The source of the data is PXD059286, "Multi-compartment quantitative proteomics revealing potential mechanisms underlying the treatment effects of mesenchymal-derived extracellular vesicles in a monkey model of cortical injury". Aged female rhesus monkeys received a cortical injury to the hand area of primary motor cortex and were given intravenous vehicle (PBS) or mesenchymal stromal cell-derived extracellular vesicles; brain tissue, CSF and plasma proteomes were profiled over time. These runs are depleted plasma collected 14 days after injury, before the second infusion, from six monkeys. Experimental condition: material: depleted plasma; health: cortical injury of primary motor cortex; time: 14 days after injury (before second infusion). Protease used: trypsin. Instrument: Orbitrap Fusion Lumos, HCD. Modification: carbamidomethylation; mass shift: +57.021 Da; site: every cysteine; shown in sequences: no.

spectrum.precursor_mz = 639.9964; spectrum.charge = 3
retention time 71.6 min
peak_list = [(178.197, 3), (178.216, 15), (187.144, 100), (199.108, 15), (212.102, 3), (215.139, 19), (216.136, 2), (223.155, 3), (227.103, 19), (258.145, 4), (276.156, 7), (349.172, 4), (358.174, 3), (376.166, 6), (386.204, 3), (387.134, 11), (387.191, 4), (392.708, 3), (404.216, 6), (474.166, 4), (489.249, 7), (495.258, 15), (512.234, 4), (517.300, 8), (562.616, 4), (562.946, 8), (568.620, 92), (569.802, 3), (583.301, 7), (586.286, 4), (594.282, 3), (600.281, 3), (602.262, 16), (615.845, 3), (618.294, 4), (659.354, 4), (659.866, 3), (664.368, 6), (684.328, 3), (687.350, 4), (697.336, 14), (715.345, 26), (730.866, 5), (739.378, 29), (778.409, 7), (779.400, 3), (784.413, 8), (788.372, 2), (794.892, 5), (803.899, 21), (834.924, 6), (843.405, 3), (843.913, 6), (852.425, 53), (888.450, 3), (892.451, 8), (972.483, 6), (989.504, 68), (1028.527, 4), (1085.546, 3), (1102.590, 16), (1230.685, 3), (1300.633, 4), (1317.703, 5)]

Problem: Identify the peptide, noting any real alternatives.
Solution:
1) TLPECSKLPNNFLQEK (99%)

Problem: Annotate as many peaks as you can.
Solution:
- 187.144: a2
- 199.108: PE-28 internal
- 212.102: PN internal
- 215.139: b2
- 216.136: SK internal
- 227.103: PE internal
- 258.145: y2-18
- 276.156: y2
- 376.166: CSK internal
- 386.204: y3-18
- 387.134: PEC internal
- 387.191: y3-17
- 404.216: y3
- 474.166: PECS internal
- 489.249: CSKL internal
- 495.258: y8^2
- 517.300: y4
- 568.620: y14^3
- 602.262: PECSK internal
- 615.845: y10^2
- 664.368: y5
- 715.345: PECSKL internal
- 730.866: y12-17^2
- 739.378: y12^2
- 778.409: y6
- 794.892: y13-18^2
- 803.899: y13^2
- 843.913: y14-17^2
- 852.425: y14^2
- 892.451: y7
- 972.483: y8-17
- 989.504: y8
- 1102.590: y9
- 1230.685: y10